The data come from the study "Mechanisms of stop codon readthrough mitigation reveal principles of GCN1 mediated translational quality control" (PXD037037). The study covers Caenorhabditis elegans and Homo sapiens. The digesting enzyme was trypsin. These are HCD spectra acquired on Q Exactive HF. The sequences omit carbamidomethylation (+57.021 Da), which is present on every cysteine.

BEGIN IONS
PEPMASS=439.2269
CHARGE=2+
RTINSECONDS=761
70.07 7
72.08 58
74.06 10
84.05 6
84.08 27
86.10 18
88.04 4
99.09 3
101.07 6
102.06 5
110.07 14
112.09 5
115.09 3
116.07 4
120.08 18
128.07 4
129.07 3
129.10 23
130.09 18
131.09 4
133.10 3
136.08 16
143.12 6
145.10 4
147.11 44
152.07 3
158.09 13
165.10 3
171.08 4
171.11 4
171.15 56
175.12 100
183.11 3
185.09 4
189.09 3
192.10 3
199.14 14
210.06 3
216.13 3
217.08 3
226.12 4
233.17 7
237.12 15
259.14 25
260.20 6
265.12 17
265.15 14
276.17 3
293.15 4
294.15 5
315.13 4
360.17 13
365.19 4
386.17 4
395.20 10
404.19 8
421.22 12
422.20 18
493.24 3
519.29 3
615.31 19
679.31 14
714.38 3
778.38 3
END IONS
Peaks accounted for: 147.11 y_1 +K, 294.15 y_2 +M(+15.99), 365.19 y_3 +A, 493.24 y_4 +Q, 679.31 y_6 +AD, 778.38 y_7 +V, 199.14 b_2 +VV, 129.10 y_1-18, 130.09 y_1-17, 615.31 y_6-64, 714.38 y_7-64, 171.15 a_2, 315.13 internal-ADQ, 386.17 internal-ADQA, 72.08 Imm-V, 84.05 Imm-Q-17, 84.08 Imm-K-17, 88.04 Imm-D, 101.07 Imm-Q
Best candidate: VVADQAM(+15.99)K
How sure: high, 99%
Other candidates: none in contention
Molecular formula: C36H64N10O13S
Calculated monoisotopic mass: 876.4375 Da
Error: +2.0 ppm
Share of listed intensity explained: 42%
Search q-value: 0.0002
Neutral mass: 876.439 Da